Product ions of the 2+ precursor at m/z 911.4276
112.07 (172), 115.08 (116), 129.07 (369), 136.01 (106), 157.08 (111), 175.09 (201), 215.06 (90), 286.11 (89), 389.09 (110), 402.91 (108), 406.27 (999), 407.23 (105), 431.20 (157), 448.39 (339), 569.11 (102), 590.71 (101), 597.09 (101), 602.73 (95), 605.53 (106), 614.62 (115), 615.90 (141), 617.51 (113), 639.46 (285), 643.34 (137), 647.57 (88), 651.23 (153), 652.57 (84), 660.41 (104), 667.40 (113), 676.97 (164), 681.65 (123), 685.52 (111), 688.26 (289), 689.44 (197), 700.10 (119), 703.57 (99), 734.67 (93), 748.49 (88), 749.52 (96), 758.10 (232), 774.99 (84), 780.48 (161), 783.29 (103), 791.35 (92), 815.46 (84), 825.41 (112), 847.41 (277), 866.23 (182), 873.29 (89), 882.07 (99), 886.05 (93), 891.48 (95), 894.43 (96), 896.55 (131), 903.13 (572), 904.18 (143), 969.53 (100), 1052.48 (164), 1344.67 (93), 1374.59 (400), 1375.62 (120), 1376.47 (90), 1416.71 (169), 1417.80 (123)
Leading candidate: KYRPPQGC[Carbamidomethyl]SGVADC[Carbamidomethyl]AR 0.99
Modified residues: carbamidomethylation on C8 and carbamidomethylation on C14
Molecular formula: C74H120N26O24S2
Calculated mass: 1820.8410 Da
Error: -0.2 ppm
Matched intensity: 39%
Source protein: Pre-B-cell leukemia transcription factor-interacting protein 1 (Pbxip1, Q3TVI8)
Residues: 577-592
Stretches of unproven order: Y2-R3, G7-S9, G10-V11, A12-D13, C14-A15
Explained peaks:
112.07 172 unknown
115.08 116 unknown
129.07 369 unknown
136.01 106 immonium Y
157.08 111 y1-H2O
175.09 201 y1
215.06 90 unknown
286.11 89 unknown
389.09 110 unknown
402.91 108 unknown
406.27 999 y3
407.23 105 y3 isotope
431.20 157 b3-NH3
448.39 339 b3
569.11 102 unknown
590.71 101 y11++
597.09 101 unknown
602.73 95 unknown
605.53 106 unknown
614.62 115 unknown
615.90 141 b11++
617.51 113 unknown
639.46 285 y12++
643.34 137 unknown
647.57 88 unknown
651.23 153 unknown
652.57 84 unknown
660.41 104 unknown
667.40 113 unknown
676.97 164 unknown
681.65 123 unknown
685.52 111 unknown
688.26 289 unknown
689.44 197 unknown
700.10 119 unknown
703.57 99 unknown
734.67 93 unknown
748.49 88 y7
749.52 96 unknown
758.10 232 unknown
774.99 84 unknown
780.48 161 unknown
783.29 103 unknown
791.35 92 unknown
815.46 84 unknown
825.41 112 unknown
847.41 277 y15++
866.23 182 unknown
873.29 89 unknown
882.07 99 unknown
886.05 93 unknown
891.48 95 unknown
894.43 96 unknown
896.55 131 unknown
903.13 572 unknown
904.18 143 unknown
969.53 100 b8-H2O
1052.48 164 y10
1344.67 93 unknown
1374.59 400 y13
1375.62 120 y13 isotope
1376.47 90 unknown
1416.71 169 b13
1417.80 123 b13 isotope

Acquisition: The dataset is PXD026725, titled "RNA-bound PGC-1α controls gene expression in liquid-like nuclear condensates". Taxonomy: Mus musculus. Enzymatic digestion was performed using trypsin. Low-resolution MS/MS; allow 0.5 m/z on fragment masses.